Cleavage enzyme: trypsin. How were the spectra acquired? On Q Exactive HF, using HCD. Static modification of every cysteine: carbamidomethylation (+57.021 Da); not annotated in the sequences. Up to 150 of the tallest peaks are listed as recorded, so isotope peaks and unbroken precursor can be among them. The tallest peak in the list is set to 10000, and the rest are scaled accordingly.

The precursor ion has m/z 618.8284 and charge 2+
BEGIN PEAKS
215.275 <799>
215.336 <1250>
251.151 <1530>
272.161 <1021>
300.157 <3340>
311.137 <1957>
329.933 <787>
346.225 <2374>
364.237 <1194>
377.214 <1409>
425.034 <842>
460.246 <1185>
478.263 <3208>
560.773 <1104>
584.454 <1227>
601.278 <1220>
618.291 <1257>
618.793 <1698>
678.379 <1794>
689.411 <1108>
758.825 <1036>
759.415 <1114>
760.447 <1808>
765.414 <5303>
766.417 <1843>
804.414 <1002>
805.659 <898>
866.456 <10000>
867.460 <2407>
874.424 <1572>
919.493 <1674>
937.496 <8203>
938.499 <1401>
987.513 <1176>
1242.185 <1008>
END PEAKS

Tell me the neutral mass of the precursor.
By the relation M = (m/z − 1.00728) × 2, M is 1235.642 Da.

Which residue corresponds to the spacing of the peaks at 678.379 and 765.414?
The interval measures 87.035 and matches serine (S), residue mass 87.032.

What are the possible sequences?
ADIATSK[Lactyl]TTTR (confidence 90%)

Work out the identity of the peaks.
272.16 -> a3, 300.16 -> b3, 377.21 -> y3, 460.25 -> y4-18, 478.26 -> y4, 678.38 -> y5, 765.41 -> y6, 766.42 -> y6 13C, 866.46 -> y7, 867.46 -> y7 13C, 919.49 -> y8-18, 937.50 -> y8, 938.50 -> y8 13C

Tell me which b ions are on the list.
b3.